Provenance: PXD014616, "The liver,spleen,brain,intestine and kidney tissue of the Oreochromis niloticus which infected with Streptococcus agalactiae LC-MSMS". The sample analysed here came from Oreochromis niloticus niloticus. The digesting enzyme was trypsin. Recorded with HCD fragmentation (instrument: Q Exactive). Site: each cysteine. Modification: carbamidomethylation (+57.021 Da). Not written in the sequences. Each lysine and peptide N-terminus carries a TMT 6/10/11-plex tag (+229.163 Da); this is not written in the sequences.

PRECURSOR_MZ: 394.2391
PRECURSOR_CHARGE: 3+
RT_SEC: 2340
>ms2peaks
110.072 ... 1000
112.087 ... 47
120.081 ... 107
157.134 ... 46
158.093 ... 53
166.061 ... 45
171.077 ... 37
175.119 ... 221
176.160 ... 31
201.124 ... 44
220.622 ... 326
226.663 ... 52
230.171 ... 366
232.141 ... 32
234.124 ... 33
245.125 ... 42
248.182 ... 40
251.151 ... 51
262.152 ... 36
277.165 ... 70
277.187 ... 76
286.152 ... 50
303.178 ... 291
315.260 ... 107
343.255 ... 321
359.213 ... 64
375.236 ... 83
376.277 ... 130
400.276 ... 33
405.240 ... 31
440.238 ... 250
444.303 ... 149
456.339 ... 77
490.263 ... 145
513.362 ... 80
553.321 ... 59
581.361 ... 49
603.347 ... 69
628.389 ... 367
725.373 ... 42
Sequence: LLGDLHQR
Estimated confidence: 99%
Could also be: none close
Monoisotopic mass: 1179.6927 Da | Explained intensity: 73% | Bond coverage: 7 of 7 | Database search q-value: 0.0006 | Protein: Myelin associated glycoprotein (MAG, A0A669EV77) | Protein positions: 92-99 | Taxon: Oreochromis niloticus | Observed mass: 1179.695 Da | Residues the ladder does not order: none
Annotation: y1 = 175.119; y2 = 303.178; y3 = 440.238; y3^2+ = 220.622; y4 = 553.321; y4^2+ = 277.165; y6 = 725.373; b1 = 343.255; b2 = 456.339; b3 = 513.362; b4 = 628.389; y1-NH3 = 158.093; y2-NH3 = 286.152; a1 = 315.260; internal LH = 251.151; imm. H = 110.072; imm. R-NH3 = 112.087; whole tag = 230.171